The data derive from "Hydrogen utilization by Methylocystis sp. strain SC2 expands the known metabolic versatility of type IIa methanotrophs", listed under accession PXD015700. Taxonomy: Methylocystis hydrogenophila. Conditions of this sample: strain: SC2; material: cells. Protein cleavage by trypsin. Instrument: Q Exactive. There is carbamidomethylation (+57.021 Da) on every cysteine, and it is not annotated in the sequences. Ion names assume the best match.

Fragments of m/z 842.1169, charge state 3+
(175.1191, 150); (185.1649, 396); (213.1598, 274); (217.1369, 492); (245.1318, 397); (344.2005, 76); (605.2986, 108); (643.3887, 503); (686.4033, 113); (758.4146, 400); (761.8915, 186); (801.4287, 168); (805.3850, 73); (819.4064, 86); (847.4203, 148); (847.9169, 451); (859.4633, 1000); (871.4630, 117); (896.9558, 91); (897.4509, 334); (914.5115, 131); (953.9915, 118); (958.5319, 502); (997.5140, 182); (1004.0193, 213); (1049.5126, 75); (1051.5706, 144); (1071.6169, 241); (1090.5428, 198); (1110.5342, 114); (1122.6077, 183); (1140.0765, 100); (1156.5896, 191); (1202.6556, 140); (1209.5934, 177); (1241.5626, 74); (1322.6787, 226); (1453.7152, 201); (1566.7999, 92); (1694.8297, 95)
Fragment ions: 859.46 (y8), 643.39 (y6), 958.53 (y9), 217.14 (IM-28 internal), 758.41 (y7), 245.13 (IM internal), 185.16 (a2), 897.45 (y17-17(2+)), 213.16 (b2), 1071.62 (y10), 1322.68 (b13), 1004.02 (y19(2+)), 1453.72 (b14), 1156.59 (y22(2+)), 1209.59 (b12), 175.12 (y1), 1202.66 (y11), 605.30 (b12(2+)), 1566.80 (b15), 896.96 (y17-18(2+)), 344.20 (MLV internal)
Assignment: LVASFPVGHGDEIMLVTDGGQLIR, 90%
Precursor mass error: +5.3 ppm
Share of listed intensity explained: 69%
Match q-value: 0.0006
Measured neutral mass: 2523.329 Da
Order taken from the database: L1-V2, A3-F5, P6-E12, G19-I23